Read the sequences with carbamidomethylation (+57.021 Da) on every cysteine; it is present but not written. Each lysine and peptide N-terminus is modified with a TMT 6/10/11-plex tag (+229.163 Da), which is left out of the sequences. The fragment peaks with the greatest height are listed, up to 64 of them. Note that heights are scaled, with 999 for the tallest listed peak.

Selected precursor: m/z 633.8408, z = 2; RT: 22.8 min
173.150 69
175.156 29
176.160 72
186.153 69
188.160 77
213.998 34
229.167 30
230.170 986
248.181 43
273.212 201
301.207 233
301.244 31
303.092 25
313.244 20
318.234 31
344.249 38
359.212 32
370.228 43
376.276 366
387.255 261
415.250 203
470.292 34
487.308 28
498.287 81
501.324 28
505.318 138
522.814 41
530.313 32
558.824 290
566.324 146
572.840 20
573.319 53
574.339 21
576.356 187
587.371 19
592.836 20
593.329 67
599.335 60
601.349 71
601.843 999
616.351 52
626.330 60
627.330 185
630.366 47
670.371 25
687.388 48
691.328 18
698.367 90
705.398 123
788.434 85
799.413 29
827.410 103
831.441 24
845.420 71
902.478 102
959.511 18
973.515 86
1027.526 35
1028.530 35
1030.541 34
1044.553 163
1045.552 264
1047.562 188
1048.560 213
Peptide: ANM[Oxidation]EAEK
Match probability: 99%
Molecular formula: C47[13C]8H93N11[15N]2O18S
Calculated monoisotopic mass: 1265.6691 Da
Backbone bonds with an ion: 6 of 6
Protein: Uncharacterized protein (PF3D7_0721800, Q8IBN3)
Position in protein: 96-102
Precursor neutral mass: 1265.667 Da
Order not fixed by the main ion series: none
Marked peaks:
376.276 → y(1)
505.318 → y(2)
576.356 → y(3)
705.398 → y(4)
301.207 → b(1)
415.250 → b(2)
691.328 → b(4)
487.308 → y(2)-H2O
687.388 → y(4)-H2O
788.434 → y(5)-CH4SO
902.478 → y(6)-CH4SO
498.287 → b(3)-CH4SO
627.330 → b(4)-CH4SO
698.367 → b(5)-CH4SO
827.410 → b(6)-CH4SO
273.212 → a(1)
387.255 → a(2)
601.843 → precursor-CH4SO^2
230.170 → tag ion

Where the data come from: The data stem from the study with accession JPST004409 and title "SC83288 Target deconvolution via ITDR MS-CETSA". Species sampled: Plasmodium falciparum. Conditions of this sample: run type: fraction series; material: live cells; treatment: SC83288 dose series and vehicle (DMSO); thermal challenge temperature: 37 °C; TMT channels: 10-point SC83288 concentration range and DMSO; fraction: 8. The peptides come from proteins digested with trypsin. The measurements used Q Exactive as the mass spectrometer and HCD for fragmentation.